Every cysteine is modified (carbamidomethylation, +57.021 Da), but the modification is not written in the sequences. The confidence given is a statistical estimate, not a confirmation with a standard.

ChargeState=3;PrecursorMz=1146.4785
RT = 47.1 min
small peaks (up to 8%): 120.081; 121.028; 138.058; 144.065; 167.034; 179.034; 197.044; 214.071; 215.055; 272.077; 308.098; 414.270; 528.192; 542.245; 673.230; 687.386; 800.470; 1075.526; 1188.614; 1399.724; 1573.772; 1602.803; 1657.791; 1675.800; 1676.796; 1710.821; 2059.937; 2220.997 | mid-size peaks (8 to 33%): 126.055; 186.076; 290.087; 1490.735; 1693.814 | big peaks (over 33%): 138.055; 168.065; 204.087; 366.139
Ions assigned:
m/z 138.055: ox HexNAc fragment
m/z 144.065: ox HexNAc fragment
m/z 168.065: ox HexNAc-2H2O
m/z 186.076: ox HexNAc-H2O
m/z 204.087: ox HexNAc
m/z 366.139: ox HexHexNAc
m/z 414.270: y4
m/z 528.192: ox Hex2HexNAc
m/z 687.386: y6
m/z 800.470: y7
m/z 1075.526: y9
m/z 1188.614: y10
m/z 1490.735: Y0
m/z 1693.814: Y1
m/z 2220.997: Y4
Possible identities:
1. NSTLCDLCIGPLK plus an N-glycan near 1947 Da; its composition is open	90%

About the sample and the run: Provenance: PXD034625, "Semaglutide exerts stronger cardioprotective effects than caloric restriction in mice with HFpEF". Derived from Mus musculus. Sample details: material: blood plasma. The peptides come from proteins digested with trypsin. Fragmentation used: HCD.